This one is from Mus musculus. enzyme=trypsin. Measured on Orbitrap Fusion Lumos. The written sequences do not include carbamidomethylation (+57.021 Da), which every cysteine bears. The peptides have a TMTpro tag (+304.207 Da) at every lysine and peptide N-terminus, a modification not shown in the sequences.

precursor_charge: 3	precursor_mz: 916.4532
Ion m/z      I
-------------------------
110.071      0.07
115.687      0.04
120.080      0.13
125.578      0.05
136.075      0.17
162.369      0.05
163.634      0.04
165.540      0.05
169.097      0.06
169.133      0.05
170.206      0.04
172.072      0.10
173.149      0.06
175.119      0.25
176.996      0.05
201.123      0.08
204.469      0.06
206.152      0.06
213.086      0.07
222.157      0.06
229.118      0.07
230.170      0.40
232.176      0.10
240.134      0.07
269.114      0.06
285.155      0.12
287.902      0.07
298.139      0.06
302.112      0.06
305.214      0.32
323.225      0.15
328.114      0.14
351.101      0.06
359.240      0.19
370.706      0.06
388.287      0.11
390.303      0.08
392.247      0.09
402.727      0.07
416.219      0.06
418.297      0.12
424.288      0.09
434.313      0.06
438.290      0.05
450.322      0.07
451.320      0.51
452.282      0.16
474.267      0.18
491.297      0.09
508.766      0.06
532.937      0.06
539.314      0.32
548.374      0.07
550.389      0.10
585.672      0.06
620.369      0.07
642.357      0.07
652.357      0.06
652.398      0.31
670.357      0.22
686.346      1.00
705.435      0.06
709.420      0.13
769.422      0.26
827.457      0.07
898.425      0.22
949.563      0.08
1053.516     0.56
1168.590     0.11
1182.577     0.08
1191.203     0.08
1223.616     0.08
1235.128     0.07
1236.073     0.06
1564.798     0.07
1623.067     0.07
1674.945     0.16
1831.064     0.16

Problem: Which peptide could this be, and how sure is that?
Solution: SFLGNDDIGNLDGQVPDPDDLAR (99%)

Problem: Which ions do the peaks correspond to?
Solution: {"175.119": "y1", "359.240": "y3", "474.267": "y4", "686.346": "y6", "898.425": "y8", "1182.577": "y11", "392.247": "b1", "539.314": "b2", "652.398": "b3", "709.420": "b4", "1053.516": "b7", "1223.616": "b9", "285.155": "int(LGN)", "328.114": "int(DPD)", "120.080": "imm(F)", "305.214": "cleaved tag"}

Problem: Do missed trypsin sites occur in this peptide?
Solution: Zero missed sites.

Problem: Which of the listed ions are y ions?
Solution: y1, y3, y4, y6, y8 and y11.